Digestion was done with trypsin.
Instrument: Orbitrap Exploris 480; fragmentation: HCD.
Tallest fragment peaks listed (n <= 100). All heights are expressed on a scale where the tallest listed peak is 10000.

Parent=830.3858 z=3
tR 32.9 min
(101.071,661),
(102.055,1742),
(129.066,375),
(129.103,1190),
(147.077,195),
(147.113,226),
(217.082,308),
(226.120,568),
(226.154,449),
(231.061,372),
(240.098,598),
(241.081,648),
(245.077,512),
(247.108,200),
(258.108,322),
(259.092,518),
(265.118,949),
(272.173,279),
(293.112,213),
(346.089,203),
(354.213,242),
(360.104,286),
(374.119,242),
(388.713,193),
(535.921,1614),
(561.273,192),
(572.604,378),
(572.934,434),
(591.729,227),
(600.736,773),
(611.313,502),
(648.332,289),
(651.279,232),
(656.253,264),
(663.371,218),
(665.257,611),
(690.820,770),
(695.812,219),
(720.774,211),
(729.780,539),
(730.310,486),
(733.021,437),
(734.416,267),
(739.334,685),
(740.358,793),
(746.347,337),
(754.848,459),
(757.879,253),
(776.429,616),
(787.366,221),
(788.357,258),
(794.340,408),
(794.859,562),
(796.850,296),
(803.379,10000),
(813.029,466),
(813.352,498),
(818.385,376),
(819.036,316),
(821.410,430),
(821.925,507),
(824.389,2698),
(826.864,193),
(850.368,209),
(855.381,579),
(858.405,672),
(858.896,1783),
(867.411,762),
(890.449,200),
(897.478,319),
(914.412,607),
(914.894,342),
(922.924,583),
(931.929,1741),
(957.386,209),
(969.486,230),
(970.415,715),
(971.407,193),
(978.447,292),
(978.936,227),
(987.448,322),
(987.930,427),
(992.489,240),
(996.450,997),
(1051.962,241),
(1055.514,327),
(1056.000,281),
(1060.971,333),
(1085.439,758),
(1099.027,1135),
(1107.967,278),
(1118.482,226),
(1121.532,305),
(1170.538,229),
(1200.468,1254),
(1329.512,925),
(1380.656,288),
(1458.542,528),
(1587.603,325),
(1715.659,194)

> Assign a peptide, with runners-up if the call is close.
- EYSGDASHKSKEASDYASETAKK (prob. 0.99)

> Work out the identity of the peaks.
102.055 a1, 129.103 y1-H2O, 147.113 y1, 265.118 a2, 293.112 b2, 651.279 b12-H2O^2+, 663.371 y6, 695.812 b13^2+, 733.021 y21^3+, 734.416 y7, 739.334 b14^2+, 757.879 y14^2+, 796.850 b15^2+, 821.925 y15^2+, 824.389 precursor-H2O^3+, 890.449 y16^2+, 897.478 y8, 969.486 y18^2+, 1055.514 y20^2+, 1099.027 y21^2+, 1107.967 b21^2+